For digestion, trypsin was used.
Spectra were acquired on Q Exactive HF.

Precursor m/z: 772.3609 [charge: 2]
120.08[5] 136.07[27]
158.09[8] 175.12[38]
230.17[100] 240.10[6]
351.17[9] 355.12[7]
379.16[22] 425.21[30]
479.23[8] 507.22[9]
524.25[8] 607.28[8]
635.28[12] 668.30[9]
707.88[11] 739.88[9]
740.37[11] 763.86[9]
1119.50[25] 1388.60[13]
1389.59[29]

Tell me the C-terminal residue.
R = arginine.

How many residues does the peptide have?
Residues: 10.

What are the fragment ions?
imm Y (136.07), y1-NH3 (158.09), y1 (175.12), tag ion (230.17), a1 (351.17), b1 (379.16), y3 (425.21), a2 (479.23), b2 (507.22), a3 (607.28), b3 (635.28), y5 (668.30), b7 (1119.50)

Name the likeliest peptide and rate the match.
[TMT6plex]-C[Methylthio]QQLQQDYSR, 0.99